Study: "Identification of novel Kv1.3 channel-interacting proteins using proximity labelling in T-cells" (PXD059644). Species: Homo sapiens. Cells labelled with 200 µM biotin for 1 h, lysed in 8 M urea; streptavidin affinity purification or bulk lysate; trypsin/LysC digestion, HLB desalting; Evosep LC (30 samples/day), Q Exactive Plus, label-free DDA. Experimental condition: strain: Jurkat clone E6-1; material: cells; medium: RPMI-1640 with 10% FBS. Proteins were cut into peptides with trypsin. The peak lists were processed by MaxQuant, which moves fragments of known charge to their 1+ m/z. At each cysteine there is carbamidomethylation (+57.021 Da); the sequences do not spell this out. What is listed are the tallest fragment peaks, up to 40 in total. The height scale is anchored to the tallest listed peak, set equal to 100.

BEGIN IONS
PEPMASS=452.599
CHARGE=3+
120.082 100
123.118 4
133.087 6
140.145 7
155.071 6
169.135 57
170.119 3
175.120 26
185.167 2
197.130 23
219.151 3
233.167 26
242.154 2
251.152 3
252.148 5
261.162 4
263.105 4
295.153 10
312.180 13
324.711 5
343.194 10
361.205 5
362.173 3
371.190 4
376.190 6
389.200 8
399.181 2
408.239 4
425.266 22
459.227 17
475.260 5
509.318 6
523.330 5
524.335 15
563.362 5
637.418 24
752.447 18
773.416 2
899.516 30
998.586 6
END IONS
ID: FLPVFDIVIHR (confidence 0.99)
Mods: none
Formula: C67H102N16O14
Share of listed intensity explained: 82%
Backbone bonds with an ion: 9 of 10
Protein: Mediator of RNA polymerase II transcription subunit 23 (MED23, Q9ULK4)
Species: Homo sapiens
Observed mass: 1354.775 Da
Order taken from the database: F1-L2
Fragment assignments: 120.082 is imm(F) | 169.135 is int(PV-CO) | 175.120 is y1 | 197.130 is int(PV) | 233.167 is a2 | 251.152 is int(IH) | 261.162 is b2 | 263.105 is int(FD) | 295.153 is y2-NH3 | 312.180 is y2 | 362.173 is int(VFD) | 376.190 is int(FDI) | 408.239 is y3-NH3 | 425.266 is y3 | 459.227 is int(PVFD) | 475.260 is int(VFDI) | 524.335 is y4 | 637.418 is y5 | 752.447 is y6 | 899.516 is y7 | 998.586 is y8